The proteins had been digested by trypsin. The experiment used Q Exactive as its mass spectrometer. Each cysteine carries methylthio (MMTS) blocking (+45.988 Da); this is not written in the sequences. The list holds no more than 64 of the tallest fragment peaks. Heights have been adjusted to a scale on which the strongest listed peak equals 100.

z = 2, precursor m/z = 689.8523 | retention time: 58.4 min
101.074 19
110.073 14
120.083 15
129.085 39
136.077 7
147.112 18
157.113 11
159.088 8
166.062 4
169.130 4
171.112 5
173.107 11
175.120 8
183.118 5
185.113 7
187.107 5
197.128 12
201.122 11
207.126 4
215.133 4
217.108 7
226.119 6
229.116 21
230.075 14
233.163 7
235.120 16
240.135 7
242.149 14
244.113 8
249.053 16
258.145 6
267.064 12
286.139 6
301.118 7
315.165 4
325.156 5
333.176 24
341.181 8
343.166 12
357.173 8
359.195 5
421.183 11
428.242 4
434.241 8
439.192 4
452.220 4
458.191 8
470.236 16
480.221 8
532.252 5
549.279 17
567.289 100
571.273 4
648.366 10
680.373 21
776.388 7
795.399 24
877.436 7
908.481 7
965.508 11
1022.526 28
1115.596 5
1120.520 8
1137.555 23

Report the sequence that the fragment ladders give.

The neutral mass is 1377.690 Da for the 2+ precursor at m/z 689.8523.

We read the y series from the C-terminus, starting from water plus a proton (19.018):
y1 147.112: +128.094 = K
y? 333.176: +186.064 = a gap (could be W, or A + D, or E + G, in either order)
y? 470.236: +137.060 = H
y? 567.289: +97.053 = P
y? 680.373: +113.084 = L/I
y? 795.399: +115.026 = D
y? 908.481: +113.082 = L/I
y? 965.508: +57.027 = G
y? 1022.526: +57.018 = G
y? 1137.555: +115.029 = D
Between the last y ion and the whole peptide (MH+): 241.14 = a gap (could be L/I + Q, in either order)

Here is the b series, read from the N-terminus and starting from a proton (1.007):
b? 242.149: +241.142 = a gap (could be L/I + Q, in either order)
b? 357.173: +115.024 = D

Partial sequence: <241.142>DGGLDLPH<186.064>K. I and L are not distinguished.

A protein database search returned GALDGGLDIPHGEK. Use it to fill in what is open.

241.142 Da is GAL, whose residues add up to 241.143.
186.064 Da is GE, whose residues add up to 186.064.
Peptide mass: 1377.689 Da (calculated).

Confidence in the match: high, 99%
Marked peaks: 567.289 [y5]; 1022.526 [y10]; 795.399 [y7]; 333.176 [y3]; 1137.555 [y11]; 229.116 [internal-LD]; 680.373 [y6]; 147.112 [y1]; 549.279 [y5-H2O]; 470.236 [y4]; 235.120 [internal-PH]; 242.149 [b3]; 230.075 [internal-DGG]; 110.073 [Imm-H]; 201.122 [internal-LD-CO]; 965.508 [y9]; 421.183 [internal-PHGE]; 1120.520 [y11-NH3]; 357.173 [b4]; 908.481 [y8]; 258.145 [y2-H2O]; 286.139 [internal-LDG]; 171.112 [internal-GL]; 315.165 [y3-H2O]; 452.220 [y4-H2O]